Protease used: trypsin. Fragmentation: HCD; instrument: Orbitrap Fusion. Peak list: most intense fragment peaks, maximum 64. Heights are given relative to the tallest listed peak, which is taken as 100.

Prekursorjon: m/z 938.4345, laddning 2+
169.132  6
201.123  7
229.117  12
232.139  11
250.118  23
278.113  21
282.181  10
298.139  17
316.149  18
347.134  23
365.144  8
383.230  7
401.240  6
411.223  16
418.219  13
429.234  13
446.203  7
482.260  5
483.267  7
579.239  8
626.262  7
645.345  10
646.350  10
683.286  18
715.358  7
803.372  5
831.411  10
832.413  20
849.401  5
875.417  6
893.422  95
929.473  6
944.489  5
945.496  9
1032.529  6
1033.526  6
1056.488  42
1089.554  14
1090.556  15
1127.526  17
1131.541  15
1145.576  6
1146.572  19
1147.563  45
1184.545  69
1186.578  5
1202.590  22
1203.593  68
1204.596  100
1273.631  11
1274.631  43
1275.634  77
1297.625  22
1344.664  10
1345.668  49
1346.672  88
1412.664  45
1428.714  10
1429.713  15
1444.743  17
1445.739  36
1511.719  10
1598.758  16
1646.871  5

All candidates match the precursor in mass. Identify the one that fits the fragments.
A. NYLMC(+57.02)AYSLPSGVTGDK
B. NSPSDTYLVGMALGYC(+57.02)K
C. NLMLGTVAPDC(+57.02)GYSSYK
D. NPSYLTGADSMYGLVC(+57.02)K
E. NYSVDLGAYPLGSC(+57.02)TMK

(E)
Matched b and y fragment ions: 2 for A, 1 for B, 0 for C, 0 for D and 13 for E.

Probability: 99%
What each peak is:
y5 626.262
y6 +G 683.286
y8 +PL 893.422
y9 +Y 1056.488
y10 +A 1127.526
y11 +G 1184.545
y12 +L 1297.625
y13 +D 1412.664
y14 +V 1511.719
y15 +S 1598.758
b2 +NY 278.113
b3 +S 365.144
b5 +VD 579.239
y8-H2O 875.417
b3-H2O 347.134
b4-H2O 446.203
a2 250.118